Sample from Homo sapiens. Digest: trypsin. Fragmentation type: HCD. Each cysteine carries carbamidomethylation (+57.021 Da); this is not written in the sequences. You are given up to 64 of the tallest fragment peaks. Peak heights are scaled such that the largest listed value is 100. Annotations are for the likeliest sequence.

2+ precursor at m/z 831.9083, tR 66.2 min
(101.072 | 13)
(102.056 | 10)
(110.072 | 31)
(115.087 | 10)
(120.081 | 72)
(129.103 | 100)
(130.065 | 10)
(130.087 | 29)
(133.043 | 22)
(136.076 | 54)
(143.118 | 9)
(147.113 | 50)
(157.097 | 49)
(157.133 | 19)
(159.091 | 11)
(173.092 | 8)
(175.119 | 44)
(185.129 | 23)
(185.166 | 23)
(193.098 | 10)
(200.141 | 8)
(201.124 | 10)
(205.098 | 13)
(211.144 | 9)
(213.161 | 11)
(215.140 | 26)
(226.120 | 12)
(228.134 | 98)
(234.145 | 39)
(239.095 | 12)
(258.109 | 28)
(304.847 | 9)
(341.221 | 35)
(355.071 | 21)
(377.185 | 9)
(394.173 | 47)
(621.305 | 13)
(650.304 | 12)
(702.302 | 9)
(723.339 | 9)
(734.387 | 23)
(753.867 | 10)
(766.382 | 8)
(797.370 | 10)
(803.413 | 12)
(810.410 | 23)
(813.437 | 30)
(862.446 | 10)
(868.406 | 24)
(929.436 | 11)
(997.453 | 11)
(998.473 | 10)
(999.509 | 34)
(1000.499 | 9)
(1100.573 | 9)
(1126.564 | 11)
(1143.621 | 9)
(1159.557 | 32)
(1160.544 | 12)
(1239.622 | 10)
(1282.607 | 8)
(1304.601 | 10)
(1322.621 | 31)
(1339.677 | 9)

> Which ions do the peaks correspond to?
101.072	imm. Q
110.072	imm. H
129.103	a1
130.087	y1-NH3
133.043	imm. C(cam)
136.076	imm. Y
147.113	y1
157.097	b1
157.133	int. AL-CO
185.129	int. AL
200.141	a2
228.134	b2
234.145	y2
341.221	b3
394.173	y3
621.305	y5
734.387	y6
753.867	y12(2+)
862.446	y7
929.436	b7
999.509	y8
1159.557	y9
1304.601	y10-H2O
1322.621	y10

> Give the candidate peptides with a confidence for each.
- [Carbamyl]-IALYCHQLNICSK (secure)

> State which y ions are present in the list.
y1, y2, y3, y5, y6, y7, y8, y9, y10 and y12.